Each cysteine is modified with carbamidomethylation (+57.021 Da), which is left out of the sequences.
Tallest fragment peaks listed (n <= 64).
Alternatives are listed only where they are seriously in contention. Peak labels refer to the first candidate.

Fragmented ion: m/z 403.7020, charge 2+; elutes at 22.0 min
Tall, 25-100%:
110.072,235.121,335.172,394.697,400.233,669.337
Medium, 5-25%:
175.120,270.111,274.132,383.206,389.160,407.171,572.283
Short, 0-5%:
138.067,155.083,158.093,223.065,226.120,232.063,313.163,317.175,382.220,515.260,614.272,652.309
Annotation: y1 +R at 175.12, y3 +PQ at 400.23, y4 +D at 515.26, y5 +G at 572.28, y6 +P at 669.34, y6++ at 335.17, b2 +HP at 235.12, b4 +GD at 407.17, y1-NH3 at 158.09, y3-H2O at 382.22, y3-NH3 at 383.21, y6-NH3 at 652.31, b3-H2O at 274.13, b4-H2O at 389.16, b6-H2O at 614.27, p-H2O++ at 394.70, int(PG) at 155.08, int(PQ) at 226.12, int(PGD) at 270.11, H immonium at 110.07
Rank 1: HPGDPQR
Certainty: 99%
Precursor error: +7.9 ppm | Explained intensity: 98% | Source protein: Amyloid-beta A4 precursor protein-binding family A member 2 (APBA2, Q99767) | Neutral mass: 805.389 Da | Order not shown by the fragments: P5-Q6

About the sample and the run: The sample was prepared from Homo sapiens. Proteins were cut into peptides with trypsin. Fragmented by HCD.